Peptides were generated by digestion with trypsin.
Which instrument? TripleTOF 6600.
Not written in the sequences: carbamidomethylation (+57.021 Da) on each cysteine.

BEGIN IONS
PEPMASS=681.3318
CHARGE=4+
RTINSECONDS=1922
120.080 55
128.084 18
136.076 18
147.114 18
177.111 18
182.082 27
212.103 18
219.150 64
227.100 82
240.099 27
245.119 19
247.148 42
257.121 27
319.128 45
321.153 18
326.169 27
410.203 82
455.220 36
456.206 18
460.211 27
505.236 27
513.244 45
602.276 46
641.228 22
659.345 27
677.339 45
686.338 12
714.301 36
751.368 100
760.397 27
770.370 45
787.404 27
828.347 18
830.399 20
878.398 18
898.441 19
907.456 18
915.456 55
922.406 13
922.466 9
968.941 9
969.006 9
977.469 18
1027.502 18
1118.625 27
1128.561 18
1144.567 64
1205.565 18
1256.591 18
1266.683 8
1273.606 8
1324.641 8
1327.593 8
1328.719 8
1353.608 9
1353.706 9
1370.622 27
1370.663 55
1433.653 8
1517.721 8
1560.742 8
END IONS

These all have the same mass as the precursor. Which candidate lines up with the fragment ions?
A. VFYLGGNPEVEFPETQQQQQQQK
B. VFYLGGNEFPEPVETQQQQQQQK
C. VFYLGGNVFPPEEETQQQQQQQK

Choice A, VFYLGGNPEVEFPETQQQQQQQK. Compare the matched b and y ions: 13 for A, 10 for B and 9 for C.

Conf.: 99%
Peak annotations: 120.080 [imm(F)]; 136.076 [imm(Y)]; 147.114 [y1]; 212.103 [internal-NP]; 219.150 [a2]; 227.100 [internal-PE]; 247.148 [b2]; 257.121 [internal-QQ]; 326.169 [internal-PEV]; 410.203 [b3]; 456.206 [internal-PETQ]; 602.276 [internal-PEVEF]; 659.345 [y5]; 751.368 [b7]; 770.370 [y6-17]; 787.404 [y6]; 898.441 [y7-17]; 915.456 [y7]; 977.469 [b9]; 1144.567 [y9]; 1205.565 [b11]; 1256.591 [y10-17]; 1273.606 [y10]; 1370.663 [y11]; 1517.721 [y12]; 1560.742 [b14-18]